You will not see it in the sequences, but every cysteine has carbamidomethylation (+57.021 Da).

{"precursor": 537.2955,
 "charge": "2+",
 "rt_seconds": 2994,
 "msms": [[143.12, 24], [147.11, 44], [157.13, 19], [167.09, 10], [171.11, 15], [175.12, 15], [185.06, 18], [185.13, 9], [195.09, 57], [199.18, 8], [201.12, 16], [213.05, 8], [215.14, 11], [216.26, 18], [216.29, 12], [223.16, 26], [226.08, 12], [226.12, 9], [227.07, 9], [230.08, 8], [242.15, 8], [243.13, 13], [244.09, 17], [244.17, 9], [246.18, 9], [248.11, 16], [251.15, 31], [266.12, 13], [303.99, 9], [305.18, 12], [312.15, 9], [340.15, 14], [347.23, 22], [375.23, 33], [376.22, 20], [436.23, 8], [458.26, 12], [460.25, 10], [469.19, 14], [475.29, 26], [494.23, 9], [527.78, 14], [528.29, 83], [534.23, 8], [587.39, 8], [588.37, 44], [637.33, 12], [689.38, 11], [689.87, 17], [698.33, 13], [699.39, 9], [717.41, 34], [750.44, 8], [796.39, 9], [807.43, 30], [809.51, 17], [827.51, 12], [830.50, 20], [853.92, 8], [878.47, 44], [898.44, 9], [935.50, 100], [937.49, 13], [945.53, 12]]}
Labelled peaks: 147.11 y1 +K; 347.23 y3 +SL; 475.29 y4 +Q; 588.37 y5 +I; 717.41 y6 +E; 830.50 y7 +L; 945.53 y8 +D; 244.09 b2 +QD; 458.26 y4-NH3; 226.08 b2-H2O; 227.07 b2-NH3; 340.15 b3-NH3; 469.19 b4-NH3; 796.39 b7-H2O; 528.29 precursor-H2O 2+
Call: QDLEIQSLK
Match probability: 99%
Lower-ranked matches: n/a
Elemental formula: C46H80N12O17; Monoisotopic mass: 1072.5764 Da; Precursor error: +0.0 ppm; Bonds covered: 7 of 8; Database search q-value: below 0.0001; Neutral mass: 1072.576 Da; Order not shown by the fragments: S7-L8
Likely co-fragmented peptide: HGAGLFDVTR/2 at m/z 536.78, with 175.12 y1; 195.09 b2; 266.12 b3; 375.23 y3; 436.23 b5; 637.33 y5; 807.43 y7; 878.47 y8; 898.44 b9; 935.50 y9

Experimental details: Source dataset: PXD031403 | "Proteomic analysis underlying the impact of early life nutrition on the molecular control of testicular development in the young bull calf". The sample was obtained from Bos taurus. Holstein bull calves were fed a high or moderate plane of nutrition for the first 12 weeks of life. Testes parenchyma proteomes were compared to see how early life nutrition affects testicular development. Experimental condition: material: testes parenchyma. Protease used: trypsin. Which instrument and fragmentation? Q Exactive and HCD.